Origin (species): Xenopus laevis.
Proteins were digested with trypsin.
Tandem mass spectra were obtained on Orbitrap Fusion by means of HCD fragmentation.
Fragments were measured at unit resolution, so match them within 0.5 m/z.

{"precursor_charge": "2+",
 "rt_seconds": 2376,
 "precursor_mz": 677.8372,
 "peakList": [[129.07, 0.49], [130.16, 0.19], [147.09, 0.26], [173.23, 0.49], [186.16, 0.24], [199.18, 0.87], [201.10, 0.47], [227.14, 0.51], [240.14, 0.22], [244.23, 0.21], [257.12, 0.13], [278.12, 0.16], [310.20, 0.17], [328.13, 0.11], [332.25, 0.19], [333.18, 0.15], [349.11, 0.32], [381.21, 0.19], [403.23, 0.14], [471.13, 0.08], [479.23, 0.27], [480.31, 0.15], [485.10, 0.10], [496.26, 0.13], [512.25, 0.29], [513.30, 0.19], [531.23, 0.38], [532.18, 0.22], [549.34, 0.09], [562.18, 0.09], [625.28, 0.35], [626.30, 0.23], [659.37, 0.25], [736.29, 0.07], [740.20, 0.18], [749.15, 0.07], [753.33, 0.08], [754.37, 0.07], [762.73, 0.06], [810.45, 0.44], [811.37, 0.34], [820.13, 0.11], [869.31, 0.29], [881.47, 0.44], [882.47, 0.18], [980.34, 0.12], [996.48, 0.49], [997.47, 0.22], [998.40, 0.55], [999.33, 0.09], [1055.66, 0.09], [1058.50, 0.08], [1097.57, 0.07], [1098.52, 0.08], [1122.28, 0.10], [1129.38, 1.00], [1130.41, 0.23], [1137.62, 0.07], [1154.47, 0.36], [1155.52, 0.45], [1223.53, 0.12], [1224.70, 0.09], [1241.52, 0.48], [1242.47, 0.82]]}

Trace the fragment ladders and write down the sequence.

Charge 2+ and m/z 677.8372 put the neutral mass of the precursor at 1353.660 Da.

y fragments, read from the C-terminus, starting with one water and one proton (19.018):
y1 147.09: +128.07 = K/Q
y2 278.12: +131.03 = M
y3 349.11: +70.99 = A
y4 512.25: +163.14 = Y
y5 625.28: +113.03 = L/I
y6 753.33: +128.05 = K/Q
y7 810.45: +57.12 = G
y8 881.47: +71.02 = A
y9 996.48: +115.01 = D
y10 1097.57: +101.09 = T
y11 1154.47: +56.90 = G
y12 1241.52: +87.05 = S
Remaining mass between the last y ion and MH+: 113.15 = L/I

The assignment is ISGTDAGQLYAMK, and calculation gives its mass as 1353.660 Da. Note that the steps do not separate L from I or K from Q.

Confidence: very strong
Assigned peaks:
147.09,y1
278.12,y2
349.11,y3
512.25,y4
625.28,y5
753.33,y6
810.45,y7
881.47,y8
996.48,y9
1097.57,y10
549.34,y10++
1154.47,y11
1241.52,y12
201.10,b2
129.07,y1-H2O
736.29,y6-NH3
1137.62,y11-NH3
1223.53,y12-H2O
240.14,b3-H2O
173.23,a2
882.47,y8 13C
997.47,y9 13C
1224.70,y12-H2O 13C